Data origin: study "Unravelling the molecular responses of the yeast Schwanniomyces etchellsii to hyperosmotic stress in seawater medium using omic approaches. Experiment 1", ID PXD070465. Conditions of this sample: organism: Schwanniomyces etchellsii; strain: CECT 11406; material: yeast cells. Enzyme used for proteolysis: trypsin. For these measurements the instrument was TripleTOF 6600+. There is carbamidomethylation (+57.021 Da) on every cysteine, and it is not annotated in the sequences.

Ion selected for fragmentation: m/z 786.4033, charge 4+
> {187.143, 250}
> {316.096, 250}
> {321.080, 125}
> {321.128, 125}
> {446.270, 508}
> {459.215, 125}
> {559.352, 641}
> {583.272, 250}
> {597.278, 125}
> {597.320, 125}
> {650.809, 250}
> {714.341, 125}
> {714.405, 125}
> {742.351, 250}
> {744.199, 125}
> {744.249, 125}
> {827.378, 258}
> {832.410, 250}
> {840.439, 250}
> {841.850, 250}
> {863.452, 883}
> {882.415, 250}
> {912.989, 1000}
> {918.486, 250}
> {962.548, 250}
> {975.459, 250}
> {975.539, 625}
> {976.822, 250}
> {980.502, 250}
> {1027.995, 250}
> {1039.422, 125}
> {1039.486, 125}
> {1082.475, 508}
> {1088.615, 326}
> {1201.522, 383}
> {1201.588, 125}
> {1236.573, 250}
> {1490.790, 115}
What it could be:
1. EVDEKLADMSTVVAQTEHALSSELIAISR - 0.90
Modifications: none
Bond coverage: 6 of 28
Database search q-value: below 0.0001
Neutral mass: 3141.584 Da
Stretches of unproven order: E1-V12, A14-A19, S21-L24, A26-R29
Ion assignments:
912.989	y17 2+
863.452	y16 2+
559.352	y5
975.539	y9
446.270	y4
1201.522	b11-H2O
1088.615	y10
583.272	b5-H2O
650.809	b12-H2O 2+
882.415	b8-H2O
1027.995	b19 2+